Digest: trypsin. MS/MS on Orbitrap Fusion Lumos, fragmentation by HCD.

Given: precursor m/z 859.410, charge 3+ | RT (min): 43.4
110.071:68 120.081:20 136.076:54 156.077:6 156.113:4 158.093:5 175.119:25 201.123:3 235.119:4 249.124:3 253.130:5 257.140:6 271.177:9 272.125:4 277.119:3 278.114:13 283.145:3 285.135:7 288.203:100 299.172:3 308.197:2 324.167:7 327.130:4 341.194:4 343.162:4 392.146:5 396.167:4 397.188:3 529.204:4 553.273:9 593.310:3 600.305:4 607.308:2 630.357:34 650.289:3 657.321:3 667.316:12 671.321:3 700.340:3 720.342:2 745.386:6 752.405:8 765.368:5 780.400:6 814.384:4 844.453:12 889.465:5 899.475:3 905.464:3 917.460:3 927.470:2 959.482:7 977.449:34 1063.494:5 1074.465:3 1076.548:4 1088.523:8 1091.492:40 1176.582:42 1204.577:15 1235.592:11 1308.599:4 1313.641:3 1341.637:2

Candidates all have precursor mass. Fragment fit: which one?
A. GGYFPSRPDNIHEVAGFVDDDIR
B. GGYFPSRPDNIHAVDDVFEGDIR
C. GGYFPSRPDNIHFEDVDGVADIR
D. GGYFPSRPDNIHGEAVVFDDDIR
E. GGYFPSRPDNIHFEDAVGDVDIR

C fits best. Ion types: b and y; matched: 10 for A, 10 for B, 15 for C, 10 for D and 13 for E.

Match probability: 99%
Interpreted peaks:
288.203	y2
110.071	Imm-H
136.076	Imm-Y
1176.582	a11
1091.492	b10
630.357	y6
977.449	b9
175.119	y1
120.081	Imm-F
1204.577	b11
278.114	b3
667.316	internal PSRPDN
844.453	y8
1235.592	y11
553.273	internal PSRPD
271.177	y2-NH3
1088.523	y10
285.135	internal HF
959.482	y9
745.386	y7
257.140	internal HF-CO
1063.494	a10
765.368	b7
392.146	internal FED
158.093	y1-NH3
529.204	internal HFED
272.125	internal VDG
327.130	internal PDN
341.194	internal PSR
343.162	internal DNI
1313.641	a12
277.119	internal FE
671.321	b12(2+)
1074.465	b10-NH3
249.124	internal FE-CO
1341.637	b12